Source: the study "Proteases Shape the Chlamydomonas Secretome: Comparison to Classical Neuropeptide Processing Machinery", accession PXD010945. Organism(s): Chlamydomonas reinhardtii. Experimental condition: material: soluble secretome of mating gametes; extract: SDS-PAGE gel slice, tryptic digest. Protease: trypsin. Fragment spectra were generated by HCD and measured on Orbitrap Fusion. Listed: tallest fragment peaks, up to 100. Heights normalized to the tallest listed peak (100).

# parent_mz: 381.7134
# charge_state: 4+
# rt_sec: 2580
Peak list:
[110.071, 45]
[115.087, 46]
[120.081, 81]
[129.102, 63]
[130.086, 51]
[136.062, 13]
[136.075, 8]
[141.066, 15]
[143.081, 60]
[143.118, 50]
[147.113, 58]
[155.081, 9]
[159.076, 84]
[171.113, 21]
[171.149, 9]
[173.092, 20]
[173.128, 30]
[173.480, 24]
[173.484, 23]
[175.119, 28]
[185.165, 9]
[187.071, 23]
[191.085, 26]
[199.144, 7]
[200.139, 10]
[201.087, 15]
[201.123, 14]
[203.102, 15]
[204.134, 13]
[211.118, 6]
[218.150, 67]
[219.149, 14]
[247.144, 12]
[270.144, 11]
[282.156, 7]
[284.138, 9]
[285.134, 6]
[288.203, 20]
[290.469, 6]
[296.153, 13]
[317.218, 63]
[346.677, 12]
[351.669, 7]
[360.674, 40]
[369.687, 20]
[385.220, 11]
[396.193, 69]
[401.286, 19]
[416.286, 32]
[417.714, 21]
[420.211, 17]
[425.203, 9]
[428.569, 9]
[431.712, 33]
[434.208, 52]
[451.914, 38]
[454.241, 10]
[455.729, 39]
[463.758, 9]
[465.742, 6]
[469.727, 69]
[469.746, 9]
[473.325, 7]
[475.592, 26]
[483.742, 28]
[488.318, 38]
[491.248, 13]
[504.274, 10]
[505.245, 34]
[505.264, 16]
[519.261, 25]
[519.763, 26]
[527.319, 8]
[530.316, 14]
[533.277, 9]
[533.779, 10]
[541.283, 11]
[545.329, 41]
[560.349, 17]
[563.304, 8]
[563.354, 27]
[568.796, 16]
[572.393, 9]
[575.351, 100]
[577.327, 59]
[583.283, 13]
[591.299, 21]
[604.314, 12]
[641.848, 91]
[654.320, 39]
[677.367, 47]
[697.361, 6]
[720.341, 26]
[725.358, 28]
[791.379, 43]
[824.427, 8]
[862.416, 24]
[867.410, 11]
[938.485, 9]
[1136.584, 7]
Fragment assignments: y1 +K at 147.113 | y2 +A at 218.150 | y3 +V at 317.218 | y4 +V at 416.286 | y5 +F at 563.354 | y8 2+ +PEH at 463.758 | y10 2+ +AR at 577.327 | y10 3+ at 385.220 | y11 2+ +E at 641.848 | y12 2+ +A at 677.367 | y12 3+ at 451.914 | y13 3+ +A at 475.592 | b2 +VA at 171.113 | b8 at 824.427 | b11 2+ +HFV at 604.314 | y1-H2O at 129.102 | y1-NH3 at 130.086 | y2-H2O at 200.139 | y2-NH3 at 201.123 | a2 at 143.118 | internal EARP at 454.241 | Imm-H at 110.071 | Imm-F at 120.081
Candidates, best first: {"VAAEARPEHFVVAK": 0.99}
Modifications: none
Molecular formula: C69H110N20O19
Precursor mass error: -0.7 ppm
Explained intensity: 35%